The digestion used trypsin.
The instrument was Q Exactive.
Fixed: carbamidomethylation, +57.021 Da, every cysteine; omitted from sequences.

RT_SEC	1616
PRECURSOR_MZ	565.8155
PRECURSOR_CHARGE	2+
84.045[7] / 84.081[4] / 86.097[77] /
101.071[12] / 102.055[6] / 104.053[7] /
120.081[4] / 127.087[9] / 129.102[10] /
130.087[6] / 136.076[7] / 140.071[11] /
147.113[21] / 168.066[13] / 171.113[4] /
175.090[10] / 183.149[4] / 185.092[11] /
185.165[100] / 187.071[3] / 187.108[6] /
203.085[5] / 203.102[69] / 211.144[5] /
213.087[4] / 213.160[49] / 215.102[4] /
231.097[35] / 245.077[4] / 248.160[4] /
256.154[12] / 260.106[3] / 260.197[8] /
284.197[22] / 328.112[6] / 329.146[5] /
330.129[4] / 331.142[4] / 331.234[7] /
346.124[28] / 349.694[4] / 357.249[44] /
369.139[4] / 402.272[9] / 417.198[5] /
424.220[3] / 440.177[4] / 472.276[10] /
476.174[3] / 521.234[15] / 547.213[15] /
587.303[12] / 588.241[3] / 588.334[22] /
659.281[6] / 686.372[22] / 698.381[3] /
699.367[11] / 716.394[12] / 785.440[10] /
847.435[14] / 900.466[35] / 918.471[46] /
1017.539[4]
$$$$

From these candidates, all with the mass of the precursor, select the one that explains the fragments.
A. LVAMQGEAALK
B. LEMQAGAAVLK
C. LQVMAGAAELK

It's A: LVAMQGEAALK.

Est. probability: 99%
Peaks accounted for: 84.045 is imm. E-H2O | 84.081 is imm. K-NH3 | 86.097 is imm. L/I | 101.071 is imm. Q | 102.055 is imm. E | 104.053 is imm. M | 129.102 is y1-H2O | 130.087 is y1-NH3 | 147.113 is y1 | 171.113 is int VA | 175.090 is int AM-CO | 185.165 is a2 | 187.071 is int GE | 203.085 is int AM | 213.160 is b2 | 260.106 is int MQ | 260.197 is y2 | 284.197 is b3 | 329.146 is int GEAA | 331.142 is int AMQ | 331.234 is y3 | 349.694 is y7-H2O++ | 402.272 is y4 | 424.220 is y8++ | 588.334 is y6 | 698.381 is y7-H2O | 699.367 is y7-NH3 | 716.394 is y7 | 847.435 is y8 | 900.466 is y9-H2O | 918.471 is y9 | 1017.539 is y10